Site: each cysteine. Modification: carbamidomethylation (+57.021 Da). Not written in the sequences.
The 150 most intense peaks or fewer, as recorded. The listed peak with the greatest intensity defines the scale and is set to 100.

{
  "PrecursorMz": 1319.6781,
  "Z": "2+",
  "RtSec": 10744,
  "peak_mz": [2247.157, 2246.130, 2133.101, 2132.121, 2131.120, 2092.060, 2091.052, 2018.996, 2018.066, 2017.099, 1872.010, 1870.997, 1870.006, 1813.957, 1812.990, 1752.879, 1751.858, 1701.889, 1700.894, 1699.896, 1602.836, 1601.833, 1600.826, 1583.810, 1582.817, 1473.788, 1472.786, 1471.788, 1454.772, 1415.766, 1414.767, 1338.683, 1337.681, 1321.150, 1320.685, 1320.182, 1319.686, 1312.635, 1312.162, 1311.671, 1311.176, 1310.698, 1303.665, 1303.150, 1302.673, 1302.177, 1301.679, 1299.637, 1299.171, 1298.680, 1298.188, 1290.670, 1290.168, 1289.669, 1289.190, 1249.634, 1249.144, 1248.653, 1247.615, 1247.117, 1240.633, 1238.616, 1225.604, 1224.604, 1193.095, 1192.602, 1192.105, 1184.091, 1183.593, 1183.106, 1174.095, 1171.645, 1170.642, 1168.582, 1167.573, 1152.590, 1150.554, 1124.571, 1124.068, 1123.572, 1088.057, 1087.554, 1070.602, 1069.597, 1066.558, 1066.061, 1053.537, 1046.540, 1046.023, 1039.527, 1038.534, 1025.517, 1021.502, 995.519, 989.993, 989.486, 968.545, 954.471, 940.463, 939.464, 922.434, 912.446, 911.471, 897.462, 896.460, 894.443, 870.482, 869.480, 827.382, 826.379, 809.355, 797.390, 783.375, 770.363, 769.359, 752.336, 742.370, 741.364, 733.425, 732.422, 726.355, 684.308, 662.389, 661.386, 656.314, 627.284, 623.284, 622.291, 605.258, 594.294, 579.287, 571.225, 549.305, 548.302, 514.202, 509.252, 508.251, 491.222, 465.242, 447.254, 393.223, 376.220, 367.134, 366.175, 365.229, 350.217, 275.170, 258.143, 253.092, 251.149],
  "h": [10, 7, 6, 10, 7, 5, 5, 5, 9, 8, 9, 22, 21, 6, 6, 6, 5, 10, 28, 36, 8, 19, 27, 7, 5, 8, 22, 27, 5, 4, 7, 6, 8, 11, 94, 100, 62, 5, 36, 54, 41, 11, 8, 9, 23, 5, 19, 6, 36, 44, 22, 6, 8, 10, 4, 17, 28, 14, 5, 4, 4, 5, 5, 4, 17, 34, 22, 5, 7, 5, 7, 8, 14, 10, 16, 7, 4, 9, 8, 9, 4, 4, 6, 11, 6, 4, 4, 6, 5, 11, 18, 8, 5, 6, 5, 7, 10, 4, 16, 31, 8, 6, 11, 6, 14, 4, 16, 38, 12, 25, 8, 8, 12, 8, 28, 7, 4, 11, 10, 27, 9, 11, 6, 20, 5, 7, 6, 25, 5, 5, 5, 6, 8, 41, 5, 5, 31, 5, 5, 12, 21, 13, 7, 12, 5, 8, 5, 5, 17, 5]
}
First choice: [Carbamyl]-VIHDNFGIVEGLMTTVHAITATQK [secure]
Modified residues: carbamylation on the N-terminus
Theoretical neutral mass: 2637.3585 Da
Precursor error: -6.4 ppm
Share of listed intensity explained: 78%
Bonds covered: 22 of 23
Source protein: Glyceraldehyde-3-phosphate dehydrogenase (GAPDH, P04406)
Protein's organism: Homo sapiens
Precursor neutral mass: 2637.342 Da
Residues the ladder does not order: Q23-K24
Annotated peaks:
internal IH	251.149
internal HD	253.092
y2-NH3	258.143
y2	275.170
a3	365.229
internal IHD	366.175
internal HDN	367.134
y3	376.220
b3	393.223
y4	447.254
b4	508.251
b4 13C	509.252
internal HDNF	514.202
y5	548.302
y5 13C	549.305
a5	594.294
b5	622.291
y6	661.386
y6 13C	662.389
b13-NH3²⁺	726.355
y7	732.422
y7 13C	733.425
a6	741.364
a6 13C	742.370
b6-NH3	752.336
b6	769.359
b6 13C	770.363
b7-NH3	809.355
b7	826.379
b7 13C	827.382
y8	869.480
y8 13C	870.482
a8	911.471
b8-NH3	922.434
b8	939.464
b8 13C	940.463
y9	968.545
b18²⁺	989.486
b18²⁺ 13C	989.993
b9-NH3	1021.502
b9	1038.534
y20²⁺	1066.061
y20²⁺ 13C	1066.558
y10	1069.597
y10 13C	1070.602
b20-H2O²⁺	1087.554
b20-H2O²⁺ 13C	1088.057
y21²⁺	1123.572
y21²⁺ 13C	1124.068
y21²⁺ 13C2	1124.571
b10-NH3	1150.554
b10	1167.573
b10 13C	1168.582
y11	1170.642
y11 13C	1171.645
b22-NH3²⁺	1174.095
y22-H2O²⁺	1183.106
y22²⁺	1192.105
y22²⁺ 13C	1192.602
y22²⁺ 13C2	1193.095
b11	1224.604
b11 13C	1225.604
y23²⁺	1248.653
y23²⁺ 13C	1249.144
y12	1301.679
y12 13C	1302.673
y12 13C2	1303.665
precursor-NH3²⁺	1311.176
precursor-NH3²⁺ 13C	1311.671
precursor-NH3²⁺ 13C2	1312.162
precursor²⁺	1319.686
precursor²⁺ 13C	1320.182
precursor²⁺ 13C2	1320.685
b12	1337.681
b12 13C	1338.683
y13	1414.767
y13 13C	1415.766
y14-NH3	1454.772
y14	1471.788
y14 13C	1472.786
y14 13C2	1473.788
y15-H2O	1582.817
y15-NH3	1583.810
y15	1600.826
y15 13C	1601.833
y15 13C2	1602.836
y16	1699.896
y16 13C	1700.894
y16 13C2	1701.889
b16-H2O	1751.858
y17	1812.990
y18	1870.006
y18 13C	1870.997
y18 13C2	1872.010
b19	2091.052
b19 13C	2092.060
y20	2131.120
y20 13C	2132.121
y21	2246.130

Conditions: Material from Homo sapiens was analysed. The proteins were cleaved with trypsin. Peptide fragmentation: HCD.